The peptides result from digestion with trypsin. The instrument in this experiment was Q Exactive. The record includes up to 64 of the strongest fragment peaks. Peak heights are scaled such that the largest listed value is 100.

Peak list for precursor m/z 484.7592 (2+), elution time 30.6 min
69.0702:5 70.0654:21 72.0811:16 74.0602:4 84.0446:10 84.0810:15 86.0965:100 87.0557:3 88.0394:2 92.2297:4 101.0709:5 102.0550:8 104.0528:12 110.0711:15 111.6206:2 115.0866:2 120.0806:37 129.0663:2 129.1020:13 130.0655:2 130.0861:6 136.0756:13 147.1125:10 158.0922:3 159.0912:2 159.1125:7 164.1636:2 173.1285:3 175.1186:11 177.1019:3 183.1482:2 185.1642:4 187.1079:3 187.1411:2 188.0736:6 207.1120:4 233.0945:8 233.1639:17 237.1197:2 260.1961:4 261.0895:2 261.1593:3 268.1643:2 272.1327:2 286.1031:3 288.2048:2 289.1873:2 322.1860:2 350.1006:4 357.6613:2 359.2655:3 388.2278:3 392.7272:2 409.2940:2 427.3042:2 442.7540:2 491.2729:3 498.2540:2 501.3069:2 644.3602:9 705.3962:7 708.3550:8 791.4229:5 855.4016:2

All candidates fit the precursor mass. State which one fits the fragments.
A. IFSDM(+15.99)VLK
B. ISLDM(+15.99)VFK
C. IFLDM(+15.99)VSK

Option A: IFSDM(+15.99)VLK. b and y ions matched to peaks: 5 for A, 1 for B and 3 for C.

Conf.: good, 90%
Peak annotations:
72.0811 imm(V)
84.0810 imm(K-NH3)
86.0965 imm(L/I)
88.0394 imm(D)
104.0528 imm(M)
120.0806 imm(F)
129.1020 y(1)-H2O
130.0861 y(1)-NH3
147.1125 y(1)
233.1639 a(2)
260.1961 y(2)
261.1593 b(2)
350.1006 internal-SDM(+15.99)
359.2655 y(3)
644.3602 y(6)-CH4SO
708.3550 y(6)
791.4229 y(7)-CH4SO